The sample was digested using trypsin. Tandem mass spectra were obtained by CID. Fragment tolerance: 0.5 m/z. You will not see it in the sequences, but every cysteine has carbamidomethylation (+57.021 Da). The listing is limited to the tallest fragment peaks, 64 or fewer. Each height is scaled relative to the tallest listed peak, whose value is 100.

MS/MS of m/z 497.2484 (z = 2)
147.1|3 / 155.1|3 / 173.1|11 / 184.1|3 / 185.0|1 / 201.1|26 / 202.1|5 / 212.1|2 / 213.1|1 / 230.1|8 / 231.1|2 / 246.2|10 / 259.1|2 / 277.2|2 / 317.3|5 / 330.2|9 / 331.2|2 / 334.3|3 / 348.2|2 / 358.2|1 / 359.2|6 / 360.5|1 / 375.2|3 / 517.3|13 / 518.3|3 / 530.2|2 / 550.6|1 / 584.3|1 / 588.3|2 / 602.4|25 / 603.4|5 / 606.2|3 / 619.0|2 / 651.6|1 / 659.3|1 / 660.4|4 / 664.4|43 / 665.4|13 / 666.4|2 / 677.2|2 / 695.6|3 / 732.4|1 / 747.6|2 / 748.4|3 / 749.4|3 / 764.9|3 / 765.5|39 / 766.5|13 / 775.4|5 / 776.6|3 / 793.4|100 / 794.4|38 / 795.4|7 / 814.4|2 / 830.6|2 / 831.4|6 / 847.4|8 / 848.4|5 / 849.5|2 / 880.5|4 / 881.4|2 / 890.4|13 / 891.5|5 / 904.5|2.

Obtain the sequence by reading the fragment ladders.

With a charge of 2+, the precursor at m/z 497.2484 amounts to 992.482 Da as a neutral molecule.

Reading from the C-terminal end, the y series starts at water plus a proton (19.018):
y1 147.1: +128.1 = K/Q
y2 246.2: +99.1 = V
y3 317.3: +71.1 = A
y5 517.3: +200.0 = a mass that would fit A + E, or L/I + S, or T + V
y6 664.4: +147.1 = F
y7 793.4: +129.0 = E
From the last y ion to the whole peptide (MH+): 200.1 = a mass that would fit A + E, or L/I + S, or T + V

From the N-terminus, the b series, with one proton (1.007) as its origin:
b2 201.1: +200.1 = a mass that would fit A + E, or L/I + S, or T + V
b3 330.2: +129.1 = E
b5 606.2: +276.0 = a mass that would fit E + F, or E + M(+15.99), or L/I + Y
b6 677.2: +71.0 = A
b7 748.4: +71.2 = A
b8 847.4: +99.0 = V
Last b -> MH+ - H2O (whole peptide): 128.1 = K/Q

The complement of y 517.3 lies 129.0 from b 606.2: E

These steps get as far as (200.1 Da)EFEAAV(K/Q), leaving the gaps open.

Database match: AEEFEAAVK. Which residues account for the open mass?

AE weighs 200.080, for the gap of 200.1.
Whole peptide: calculated 992.481 Da, measured 992.482.

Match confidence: near certain, 99%
Annotation:
147.1 → y1
173.1 → a2
184.1 → b2-NH3
201.1 → b2
246.2 → y2
317.3 → y3
330.2 → b3
517.3 → y5
518.3 → y5+i
606.2 → b5
664.4 → y6
665.4 → y6+i
677.2 → b6
748.4 → b7
775.4 → y7-H2O
776.6 → y7-H2O+i
793.4 → y7
794.4 → y7+i
847.4 → b8
848.4 → b8+i